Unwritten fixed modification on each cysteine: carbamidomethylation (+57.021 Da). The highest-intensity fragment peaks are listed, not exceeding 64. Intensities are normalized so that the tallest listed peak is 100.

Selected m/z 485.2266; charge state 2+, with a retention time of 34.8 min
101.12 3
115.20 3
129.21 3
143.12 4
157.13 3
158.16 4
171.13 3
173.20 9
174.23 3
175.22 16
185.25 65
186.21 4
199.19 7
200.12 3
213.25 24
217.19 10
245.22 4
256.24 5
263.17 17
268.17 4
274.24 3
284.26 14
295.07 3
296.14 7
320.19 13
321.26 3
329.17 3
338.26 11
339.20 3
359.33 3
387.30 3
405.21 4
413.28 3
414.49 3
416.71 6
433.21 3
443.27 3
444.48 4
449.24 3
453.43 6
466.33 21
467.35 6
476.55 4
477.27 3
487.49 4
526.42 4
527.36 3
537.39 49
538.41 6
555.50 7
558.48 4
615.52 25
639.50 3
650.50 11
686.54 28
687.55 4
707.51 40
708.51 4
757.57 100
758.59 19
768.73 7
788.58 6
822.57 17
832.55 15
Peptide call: M(+15.99)DGLAQYR
Est. probability: 99%
Modified residues: oxidation on M1
Formula: C40H64N12O14S
Monoisotopic mass: 968.4386 Da
Bonds covered: 7 of 7
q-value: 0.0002
Residues the ladder does not order: none
Labelled peaks:
ion	m/z
y4	537.39
y6	707.51
y3	466.33
y7	822.57
b2	263.17
y1	175.22
b3	320.19
y5	650.50
y2	338.26
y3 isotope	467.35
y4 isotope	538.41
y1-NH3	158.16
b2-H2O	245.22
y6 isotope	708.51
b4	433.21

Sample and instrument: Protease: trypsin. Which fragmentation method? HCD. Fragment tolerance: 0.5 m/z.